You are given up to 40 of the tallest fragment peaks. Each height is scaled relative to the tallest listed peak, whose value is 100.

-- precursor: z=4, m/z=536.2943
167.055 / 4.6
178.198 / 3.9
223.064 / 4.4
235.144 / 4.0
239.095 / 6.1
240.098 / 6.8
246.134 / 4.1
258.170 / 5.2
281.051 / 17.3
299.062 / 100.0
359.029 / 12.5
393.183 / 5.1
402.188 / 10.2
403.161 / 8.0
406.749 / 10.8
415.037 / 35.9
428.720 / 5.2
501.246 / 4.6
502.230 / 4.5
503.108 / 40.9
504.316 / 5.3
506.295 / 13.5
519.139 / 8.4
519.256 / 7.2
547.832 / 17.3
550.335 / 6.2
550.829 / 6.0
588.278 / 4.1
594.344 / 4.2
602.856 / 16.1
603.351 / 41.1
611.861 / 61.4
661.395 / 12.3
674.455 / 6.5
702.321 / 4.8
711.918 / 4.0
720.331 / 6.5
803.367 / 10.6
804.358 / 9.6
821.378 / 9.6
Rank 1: QQYVSNTVQSYAVAKKKLS
Estimated confidence: 90%
Chemical formula: C95H156N26O30 | Share of listed intensity explained: 44% | Bond coverage: 7 of 18 | Precursor neutral mass: 2141.148 Da | Stretches of unproven order: Q1-V4, S5-N6, Y11-V13, A14-S19
Identified fragments: y6 = 674.455; y9++ +YAV = 504.316; y10++ +S = 547.832; y11++ +Q = 611.861; y12++ +V = 661.395; y13++ +T = 711.918; b4 = 519.256; b6 +SN = 720.331; b7 +T = 821.378; y11-H2O++ = 602.856; y11-NH3++ = 603.351; b2-NH3 = 240.098; b3-NH3 = 403.161; b4-H2O = 501.246; b4-NH3 = 502.230; b5-H2O = 588.278; b6-H2O = 702.321; b7-H2O = 803.367; b7-NH3 = 804.358

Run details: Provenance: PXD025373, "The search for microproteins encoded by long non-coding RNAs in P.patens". The sample derives from Physcomitrium patens. Sample details: material: gametophore; extract: endogenous peptides. The samples were not digested with a protease. The instrument in this experiment was Q Exactive HF; ions were fragmented by HCD.